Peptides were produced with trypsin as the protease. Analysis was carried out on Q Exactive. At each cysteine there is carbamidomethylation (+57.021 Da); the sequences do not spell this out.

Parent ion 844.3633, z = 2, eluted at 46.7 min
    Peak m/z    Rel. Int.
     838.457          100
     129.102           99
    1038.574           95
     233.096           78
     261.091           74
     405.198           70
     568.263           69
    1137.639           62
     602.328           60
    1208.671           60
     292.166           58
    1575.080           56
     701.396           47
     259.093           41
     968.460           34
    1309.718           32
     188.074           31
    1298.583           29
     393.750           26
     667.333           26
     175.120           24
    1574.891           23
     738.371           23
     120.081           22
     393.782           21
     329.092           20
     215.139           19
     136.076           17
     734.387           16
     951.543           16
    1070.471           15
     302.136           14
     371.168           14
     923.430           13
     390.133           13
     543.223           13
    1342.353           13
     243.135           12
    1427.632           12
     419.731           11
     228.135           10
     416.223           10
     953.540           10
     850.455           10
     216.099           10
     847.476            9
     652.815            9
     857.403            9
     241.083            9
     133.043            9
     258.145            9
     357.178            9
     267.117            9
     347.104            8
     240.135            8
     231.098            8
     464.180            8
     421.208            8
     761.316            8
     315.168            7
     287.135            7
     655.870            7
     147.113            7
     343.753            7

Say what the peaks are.
133.043: Imm-C(cam), 136.076: Imm-Y, 233.096: a2, 259.093: y2-H2O, 261.091: b2, 302.136: int. TEA, 329.092: int. EGC-H2O, 347.104: int. EGC, 390.133: b3, 405.198: y3, 421.208: int. YKE, 568.263: y4, 667.333: y5, 738.371: y6, 968.460: y8, 1298.583: y11, 1427.632: y12

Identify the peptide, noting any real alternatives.
MEEGCLTEAVYKEE (secure)
Further peaks fit a co-eluting peptide: KSQVFSTAADGQTAVSIHVLQGER/3 at m/z 843.78, with 175.120: y1, 602.328: y5, 701.396: y6, 838.457: y7, 951.543: y8, 1038.574: y9, 1137.639: y10, 1208.671: y11, 1309.718: y12